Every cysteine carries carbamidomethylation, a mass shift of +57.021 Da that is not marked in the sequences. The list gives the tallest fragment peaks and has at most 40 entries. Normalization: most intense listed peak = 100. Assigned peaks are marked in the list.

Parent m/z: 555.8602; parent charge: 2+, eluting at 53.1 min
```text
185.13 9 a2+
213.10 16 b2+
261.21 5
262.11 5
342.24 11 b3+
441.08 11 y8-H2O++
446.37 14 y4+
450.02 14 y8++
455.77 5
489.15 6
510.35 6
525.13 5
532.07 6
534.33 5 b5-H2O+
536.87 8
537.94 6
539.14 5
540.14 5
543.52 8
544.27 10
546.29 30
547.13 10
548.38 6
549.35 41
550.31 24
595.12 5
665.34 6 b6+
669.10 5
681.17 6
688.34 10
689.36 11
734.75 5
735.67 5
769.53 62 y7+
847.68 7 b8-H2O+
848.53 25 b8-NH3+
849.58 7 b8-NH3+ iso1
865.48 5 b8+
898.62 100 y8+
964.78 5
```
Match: LVEPLLSLVK 99%
PTMs: none | Formula: C53H95N11O14 | Theoretical neutral mass: 1109.7060 Da | Matched intensity: 55% | Bonds covered: 4 of 9 | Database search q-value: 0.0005 | Measured neutral mass: 1109.706 Da | Order not shown by the fragments: L1-V2, P4-L6, S7-L8, V9-K10

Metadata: Protein extraction and digestion followed by LC-MS/MS on an LTQ Orbitrap. Sample conditions: organism: Glycine max (soybean). Digested with trypsin. Which instrument? LTQ Orbitrap. Fragment masses are of low resolution, good to about 0.5 m/z.